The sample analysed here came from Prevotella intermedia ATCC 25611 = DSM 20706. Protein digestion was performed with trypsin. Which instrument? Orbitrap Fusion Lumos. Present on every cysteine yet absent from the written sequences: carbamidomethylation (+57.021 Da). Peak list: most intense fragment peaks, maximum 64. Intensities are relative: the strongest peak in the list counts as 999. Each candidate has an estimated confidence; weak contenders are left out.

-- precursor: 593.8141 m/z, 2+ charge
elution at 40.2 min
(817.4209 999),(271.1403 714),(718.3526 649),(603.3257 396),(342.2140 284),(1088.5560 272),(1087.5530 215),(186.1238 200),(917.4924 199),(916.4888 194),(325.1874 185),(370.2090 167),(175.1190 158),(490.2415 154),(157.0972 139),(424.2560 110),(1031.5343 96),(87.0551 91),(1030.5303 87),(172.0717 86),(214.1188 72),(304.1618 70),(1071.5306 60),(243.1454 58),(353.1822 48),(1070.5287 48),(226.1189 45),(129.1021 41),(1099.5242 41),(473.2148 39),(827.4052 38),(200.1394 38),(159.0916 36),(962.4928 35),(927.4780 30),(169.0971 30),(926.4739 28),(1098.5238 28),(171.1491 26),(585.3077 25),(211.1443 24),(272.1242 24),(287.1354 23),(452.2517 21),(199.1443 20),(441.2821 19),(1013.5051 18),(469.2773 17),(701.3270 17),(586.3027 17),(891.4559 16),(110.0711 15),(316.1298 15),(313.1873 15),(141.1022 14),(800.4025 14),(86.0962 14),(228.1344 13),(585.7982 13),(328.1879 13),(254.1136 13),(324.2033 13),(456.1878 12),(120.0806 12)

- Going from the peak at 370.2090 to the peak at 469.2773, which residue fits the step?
  The step is 99.0683; valine (V) has residue mass 99.0684 and matches it.

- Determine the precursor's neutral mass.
  Neutral mass = 2 × (m/z − 1.00728) = 1185.614 Da.

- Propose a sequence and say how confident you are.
  #1 VGNVVDLWER | 0.99

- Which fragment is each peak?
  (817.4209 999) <y6>,(271.1403 714) <b3>,(718.3526 649) <y5>,(603.3257 396) <y4>,(342.2140 284) <a4>,(1088.5560 272) <y9+i>,(1087.5530 215) <y9>,(186.1238 200) <int NV-28>,(917.4924 199) <y7+i>,(916.4888 194) <y7>,(325.1874 185) <?>,(370.2090 167) <b4>,(175.1190 158) <y1>,(490.2415 154) <y3>,(157.0972 139) <b2>,(424.2560 110) <?>,(1031.5343 96) <y8+i>,(87.0551 91) <immonium N>,(1030.5303 87) <y8>,(172.0717 86) <int GN>,(214.1188 72) <int NV>,(304.1618 70) <y2>,(1071.5306 60) <y9-17+i>,(243.1454 58) <a3>,(353.1822 48) <b4-17>,(1070.5287 48) <y9-17>,(226.1189 45) <?>,(129.1021 41) <a2>,(1099.5242 41) <?>,(473.2148 39) <y3-17>,(827.4052 38) <?>,(200.1394 38) <?>,(159.0916 36) <immonium W>,(962.4928 35) <?>,(927.4780 30) <?>,(169.0971 30) <?>,(926.4739 28) <?>,(1098.5238 28) <?>,(171.1491 26) <int VV-28>,(585.3077 25) <prec-17^2>,(211.1443 24) <?>,(272.1242 24) <?>,(287.1354 23) <y2-17>,(452.2517 21) <b5-17>,(199.1443 20) <int VV>,(441.2821 19) <a5>,(1013.5051 18) <y8-17>,(469.2773 17) <b5>,(701.3270 17) <y5-17>,(586.3027 17) <y4-17>,(891.4559 16) <?>,(110.0711 15) <?>,(316.1298 15) <int WE>,(313.1873 15) <int NVV>,(141.1022 14) <?>,(800.4025 14) <?>,(86.0962 14) <immonium L/I>,(228.1344 13) <?>,(585.7982 13) <?>,(328.1879 13) <int VDL>,(254.1136 13) <b3-17>,(324.2033 13) <?>,(456.1878 12) <?>,(120.0806 12) <?>

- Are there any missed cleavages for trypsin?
  No, none.

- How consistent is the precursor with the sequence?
  By calculation the m/z is 593.8144, which means an error of -0.5 ppm.

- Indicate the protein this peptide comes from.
  Urocanate hydratase (hutU, A0A2A6EE48), residues 314 to 323.